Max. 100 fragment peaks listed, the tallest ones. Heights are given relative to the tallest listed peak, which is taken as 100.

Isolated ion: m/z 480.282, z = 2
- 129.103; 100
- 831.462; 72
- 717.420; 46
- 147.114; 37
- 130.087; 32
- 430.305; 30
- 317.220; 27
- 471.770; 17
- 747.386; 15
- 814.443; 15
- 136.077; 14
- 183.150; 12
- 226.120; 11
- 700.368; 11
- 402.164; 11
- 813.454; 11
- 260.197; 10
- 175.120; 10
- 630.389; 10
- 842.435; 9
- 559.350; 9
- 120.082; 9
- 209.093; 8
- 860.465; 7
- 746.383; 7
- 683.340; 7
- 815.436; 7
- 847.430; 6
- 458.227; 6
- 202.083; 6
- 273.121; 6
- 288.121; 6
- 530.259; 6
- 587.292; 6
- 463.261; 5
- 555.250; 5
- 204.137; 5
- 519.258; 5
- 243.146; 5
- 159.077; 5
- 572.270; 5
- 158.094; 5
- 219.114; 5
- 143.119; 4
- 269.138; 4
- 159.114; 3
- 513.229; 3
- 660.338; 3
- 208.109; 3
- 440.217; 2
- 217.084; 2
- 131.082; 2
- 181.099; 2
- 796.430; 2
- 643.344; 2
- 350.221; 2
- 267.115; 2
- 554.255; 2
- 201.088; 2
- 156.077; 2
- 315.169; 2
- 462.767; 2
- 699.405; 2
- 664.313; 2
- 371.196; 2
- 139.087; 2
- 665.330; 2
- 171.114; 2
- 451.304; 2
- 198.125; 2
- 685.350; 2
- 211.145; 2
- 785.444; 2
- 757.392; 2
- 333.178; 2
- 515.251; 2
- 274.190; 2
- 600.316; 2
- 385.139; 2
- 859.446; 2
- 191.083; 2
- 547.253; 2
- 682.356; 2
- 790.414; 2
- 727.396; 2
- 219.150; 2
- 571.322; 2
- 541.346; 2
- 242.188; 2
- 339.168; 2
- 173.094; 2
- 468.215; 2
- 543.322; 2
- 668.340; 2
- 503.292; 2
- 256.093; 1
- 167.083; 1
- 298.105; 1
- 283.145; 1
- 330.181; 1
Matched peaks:
129.10	y1-H2O+
130.09	y1-NH3+
131.08	int. SA-CO
143.12	int. LG-CO
147.11	y1+
159.08	int. SA
171.11	int. LG
173.09	int. AE-CO
201.09	int. AE
202.08	int. NS
226.12	b2-NH3+
242.19	y2-H2O+
243.15	b2+
260.20	y2+
273.12	int. NSA
288.12	int. SAE
317.22	y3+
330.18	b3+
371.20	int. AELG
402.16	int. NSAE
430.31	y4+
471.77	p-NH3++
513.23	b5-NH3+
530.26	b5+
541.35	y5-H2O+
559.35	y5+
630.39	y6+
643.34	b6+
682.36	b7-H2O+
683.34	b7-NH3+
699.41	y7-H2O+
700.37	b7+
717.42	y7+
796.43	b8-NH3+
813.45	b8+
814.44	y8-NH3+
831.46	y8+
Assignment: KNSAELGLK
P(correct): 0.99
Intensity explained: 69%
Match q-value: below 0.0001
Source protein: Anaerobic nitrite reductase AHB1 (AHB1, O24520)
Location: 26-34
Taxon: Arabidopsis thaliana
Precursor neutral mass: 958.549 Da
Order taken from the database: none

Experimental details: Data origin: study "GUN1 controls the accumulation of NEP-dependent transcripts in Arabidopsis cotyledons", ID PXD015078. The material is from Arabidopsis thaliana. Conditions of this sample: strain: Col-0; genotype: wild type; material: seedlings (cotyledons); treatment: lincomycin; time: 6 days after sowing; extract: soluble protein fraction. Enzyme: trypsin. Source instrument: Q Exactive.